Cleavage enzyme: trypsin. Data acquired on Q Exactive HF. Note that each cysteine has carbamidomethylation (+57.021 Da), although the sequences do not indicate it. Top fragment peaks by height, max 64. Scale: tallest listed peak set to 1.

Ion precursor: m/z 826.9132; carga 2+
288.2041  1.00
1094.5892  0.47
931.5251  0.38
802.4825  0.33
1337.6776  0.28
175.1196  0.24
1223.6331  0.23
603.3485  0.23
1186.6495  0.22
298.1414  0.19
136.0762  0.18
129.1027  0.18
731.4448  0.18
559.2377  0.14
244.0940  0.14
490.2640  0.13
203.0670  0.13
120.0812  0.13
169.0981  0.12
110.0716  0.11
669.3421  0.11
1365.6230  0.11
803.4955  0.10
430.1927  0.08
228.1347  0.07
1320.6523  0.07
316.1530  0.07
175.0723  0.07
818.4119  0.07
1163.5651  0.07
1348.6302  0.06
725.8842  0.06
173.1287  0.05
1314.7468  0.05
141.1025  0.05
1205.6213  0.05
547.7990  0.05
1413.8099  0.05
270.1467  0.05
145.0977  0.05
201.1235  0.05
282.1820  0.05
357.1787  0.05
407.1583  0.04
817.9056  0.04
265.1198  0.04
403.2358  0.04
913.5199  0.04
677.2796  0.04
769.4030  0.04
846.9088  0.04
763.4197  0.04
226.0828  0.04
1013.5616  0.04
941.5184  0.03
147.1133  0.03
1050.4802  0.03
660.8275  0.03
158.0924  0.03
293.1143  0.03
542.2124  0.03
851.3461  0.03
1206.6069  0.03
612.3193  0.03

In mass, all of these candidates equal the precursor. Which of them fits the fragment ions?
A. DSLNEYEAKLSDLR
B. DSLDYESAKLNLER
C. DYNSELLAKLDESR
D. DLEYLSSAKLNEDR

A. Matches (b and y ions) = 24 for A, 7 for B, 3 for C and 2 for D.

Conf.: 99%
Peak identities: 136.0762 is imm. Y, 158.0924 is y1-NH3, 173.1287 is int(SL-CO), 175.0723 is a2, 175.1196 is y1, 201.1235 is int(SL), 203.0670 is b2, 226.0828 is int(NE-H2O), 228.1347 is int(LN), 244.0940 is int(NE), 265.1198 is int(EY-CO), 288.2041 is y2, 293.1143 is int(EY), 298.1414 is b3-H2O, 316.1530 is b3, 357.1787 is int(LNE), 403.2358 is y3, 407.1583 is int(NEY), 430.1927 is b4, 490.2640 is y4, 542.2124 is b5-NH3, 547.7990 is y9²⁺, 559.2377 is b5, 603.3485 is y5, 612.3193 is y10²⁺, 660.8275 is y11-NH3²⁺, 669.3421 is y11²⁺, 725.8842 is y12²⁺, 731.4448 is y6, 769.4030 is y13²⁺, 802.4825 is y7, 817.9056 is precursor-H2O²⁺, 818.4119 is precursor-H2O²⁺ M+1, 851.3461 is b7, 913.5199 is y8-H2O, 931.5251 is y8, 1050.4802 is b9, 1094.5892 is y9, 1163.5651 is b10, 1205.6213 is y10-H2O, 1206.6069 is y10-NH3, 1223.6331 is y10, 1320.6523 is y11-NH3, 1337.6776 is y11, 1365.6230 is b12